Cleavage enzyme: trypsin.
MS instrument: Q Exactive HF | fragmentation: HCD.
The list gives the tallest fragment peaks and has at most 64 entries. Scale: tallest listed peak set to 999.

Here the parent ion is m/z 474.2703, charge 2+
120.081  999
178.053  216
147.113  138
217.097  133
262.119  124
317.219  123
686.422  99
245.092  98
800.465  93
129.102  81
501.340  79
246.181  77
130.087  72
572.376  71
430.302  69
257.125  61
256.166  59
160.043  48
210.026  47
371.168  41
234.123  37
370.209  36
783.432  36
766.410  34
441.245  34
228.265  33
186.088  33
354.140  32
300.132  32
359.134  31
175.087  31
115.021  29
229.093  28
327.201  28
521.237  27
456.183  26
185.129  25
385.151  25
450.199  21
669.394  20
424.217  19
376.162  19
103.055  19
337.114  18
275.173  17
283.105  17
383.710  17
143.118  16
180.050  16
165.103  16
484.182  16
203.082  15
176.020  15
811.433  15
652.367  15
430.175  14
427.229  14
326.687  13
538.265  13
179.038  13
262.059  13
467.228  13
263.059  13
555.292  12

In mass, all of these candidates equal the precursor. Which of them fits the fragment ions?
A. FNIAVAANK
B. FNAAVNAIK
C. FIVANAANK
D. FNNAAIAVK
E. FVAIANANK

Select D (FNNAAIAVK). The counts of b and y ions that match are 4 for A, 4 for B, 2 for C, 10 for D and 2 for E.

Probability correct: 99%
Matched peaks: F immonium (120.081) | y1-H2O+ (129.102) | y1-NH3+ (130.087) | y1+ (147.113) | internal-AI (185.129) | internal-NA (186.088) | internal-NN (229.093) | a2+ (234.123) | b2-NH3+ (245.092) | y2+ (246.181) | internal-AAI (256.166) | internal-NAA (257.125) | b2+ (262.119) | internal-NNA (300.132) | y3+ (317.219) | internal-AAIA (327.201) | b3-NH3+ (359.134) | internal-NAAI (370.209) | internal-NNAA (371.168) | b3+ (376.162) | b4-NH3+ (430.175) | y4+ (430.302) | y5+ (501.340) | y6+ (572.376) | y7-NH3+ (669.394) | y7+ (686.422) | y8-NH3+ (783.432) | y8+ (800.465)